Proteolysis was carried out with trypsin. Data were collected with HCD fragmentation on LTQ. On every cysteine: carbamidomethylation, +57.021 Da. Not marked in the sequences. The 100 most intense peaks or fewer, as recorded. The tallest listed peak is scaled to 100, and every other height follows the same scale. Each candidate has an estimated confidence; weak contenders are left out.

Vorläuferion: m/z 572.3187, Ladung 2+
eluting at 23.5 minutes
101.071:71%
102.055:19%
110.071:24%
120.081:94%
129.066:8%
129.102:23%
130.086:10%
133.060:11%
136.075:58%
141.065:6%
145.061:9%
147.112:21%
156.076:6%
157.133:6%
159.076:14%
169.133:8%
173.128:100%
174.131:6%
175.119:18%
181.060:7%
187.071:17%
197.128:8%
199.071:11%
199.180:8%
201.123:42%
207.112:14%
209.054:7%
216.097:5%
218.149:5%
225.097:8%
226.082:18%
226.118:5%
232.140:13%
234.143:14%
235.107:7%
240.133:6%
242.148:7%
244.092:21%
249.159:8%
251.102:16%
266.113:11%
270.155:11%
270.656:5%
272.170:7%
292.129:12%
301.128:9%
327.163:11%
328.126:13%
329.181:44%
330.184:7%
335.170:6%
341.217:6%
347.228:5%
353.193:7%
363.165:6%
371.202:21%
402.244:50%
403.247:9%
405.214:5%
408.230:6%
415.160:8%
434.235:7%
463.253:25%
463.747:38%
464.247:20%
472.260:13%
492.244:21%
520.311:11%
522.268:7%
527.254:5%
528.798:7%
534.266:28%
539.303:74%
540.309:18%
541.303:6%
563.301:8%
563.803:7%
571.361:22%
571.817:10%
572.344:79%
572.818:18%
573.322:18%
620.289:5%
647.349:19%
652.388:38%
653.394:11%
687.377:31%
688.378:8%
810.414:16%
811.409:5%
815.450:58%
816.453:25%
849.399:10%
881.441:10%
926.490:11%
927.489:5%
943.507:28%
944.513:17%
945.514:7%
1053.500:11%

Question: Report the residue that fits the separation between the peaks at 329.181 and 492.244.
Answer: A difference of 163.063 is observed; it matches tyrosine (Y), residue mass 163.063.

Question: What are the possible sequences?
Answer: SLQYIHGIGR
Confidence: almost certain
Could also be: none close

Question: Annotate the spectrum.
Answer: Q immonium = 101.071, H immonium = 110.071, Y immonium = 136.075, a2 = 173.128, a2 13C = 174.131, y1 = 175.119, b2 = 201.123, y2 = 232.140, internal LQ = 242.148, y5^2 = 270.155, y5^2 13C = 270.656, internal QY = 292.129, b3 = 329.181, b3 13C = 330.184, y4 = 402.244, y4 13C = 403.247, internal LQY = 405.214, y7^2 = 408.230, y8-NH3^2 = 463.747, a4 = 464.247, y8^2 = 472.260, b4 = 492.244, y9^2 = 528.798, y5 = 539.303, y5 13C = 540.309, y6 = 652.388, y6 13C = 653.394, y7 = 815.450, y7 13C = 816.453, y8-NH3 = 926.490, y8-NH3 13C = 927.489, y8 = 943.507, y8 13C = 944.513, y8 13C2 = 945.514

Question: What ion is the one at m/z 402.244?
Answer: m/z 402.244 is identified as y4, representing the last 4 residues (GIGR), charge 1+.

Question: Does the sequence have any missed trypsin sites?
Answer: None present.

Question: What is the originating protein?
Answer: Small ribosomal subunit protein uS13c (RPS13, P42732), residues 64 to 73; the same sequence is also encoded elsewhere (other genes: 1).

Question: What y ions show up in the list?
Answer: y1, y2, y4, y5, y6, y7, y8 and y9.